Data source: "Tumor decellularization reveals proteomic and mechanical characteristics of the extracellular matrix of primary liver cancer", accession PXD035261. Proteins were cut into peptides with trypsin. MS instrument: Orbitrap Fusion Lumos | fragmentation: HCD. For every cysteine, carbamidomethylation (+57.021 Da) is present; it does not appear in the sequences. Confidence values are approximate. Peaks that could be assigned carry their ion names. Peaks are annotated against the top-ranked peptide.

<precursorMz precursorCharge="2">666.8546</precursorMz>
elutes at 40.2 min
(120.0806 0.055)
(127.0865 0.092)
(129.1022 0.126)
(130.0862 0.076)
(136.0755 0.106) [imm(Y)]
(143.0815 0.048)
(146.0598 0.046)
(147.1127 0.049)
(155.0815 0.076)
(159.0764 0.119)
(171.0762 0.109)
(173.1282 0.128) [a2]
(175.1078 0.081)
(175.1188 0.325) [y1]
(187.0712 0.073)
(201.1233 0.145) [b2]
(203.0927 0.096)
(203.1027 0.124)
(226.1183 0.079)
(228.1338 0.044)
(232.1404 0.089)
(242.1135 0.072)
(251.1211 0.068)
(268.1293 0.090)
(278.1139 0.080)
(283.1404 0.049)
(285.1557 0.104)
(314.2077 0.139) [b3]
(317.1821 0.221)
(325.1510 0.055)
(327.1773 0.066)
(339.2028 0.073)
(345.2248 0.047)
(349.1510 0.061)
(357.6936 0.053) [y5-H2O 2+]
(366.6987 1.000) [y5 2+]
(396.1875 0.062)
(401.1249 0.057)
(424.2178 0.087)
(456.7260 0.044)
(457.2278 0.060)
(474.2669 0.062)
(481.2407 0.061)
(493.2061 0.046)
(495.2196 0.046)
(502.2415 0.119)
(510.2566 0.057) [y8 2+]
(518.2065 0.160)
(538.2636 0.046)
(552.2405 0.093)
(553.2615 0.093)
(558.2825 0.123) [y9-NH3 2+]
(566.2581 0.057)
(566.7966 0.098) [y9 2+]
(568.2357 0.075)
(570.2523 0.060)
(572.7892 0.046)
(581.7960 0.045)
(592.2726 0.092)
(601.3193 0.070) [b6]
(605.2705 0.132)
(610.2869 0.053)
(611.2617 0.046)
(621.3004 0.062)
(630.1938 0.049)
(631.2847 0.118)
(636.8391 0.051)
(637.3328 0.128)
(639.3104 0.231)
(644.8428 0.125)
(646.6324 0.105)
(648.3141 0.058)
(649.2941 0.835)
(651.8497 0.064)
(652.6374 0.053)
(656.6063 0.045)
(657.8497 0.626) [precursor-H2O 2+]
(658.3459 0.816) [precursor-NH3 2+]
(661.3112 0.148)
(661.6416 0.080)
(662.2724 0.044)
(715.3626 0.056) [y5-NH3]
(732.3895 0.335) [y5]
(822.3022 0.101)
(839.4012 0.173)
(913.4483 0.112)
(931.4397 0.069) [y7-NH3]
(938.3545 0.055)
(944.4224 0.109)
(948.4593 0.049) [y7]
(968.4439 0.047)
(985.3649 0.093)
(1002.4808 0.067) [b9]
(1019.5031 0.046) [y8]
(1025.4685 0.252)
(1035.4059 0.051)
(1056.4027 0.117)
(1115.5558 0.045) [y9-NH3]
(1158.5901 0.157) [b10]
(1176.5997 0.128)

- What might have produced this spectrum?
  * SIIATDHTYRR - very high, 99%

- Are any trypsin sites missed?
  Missed after R10; count 1.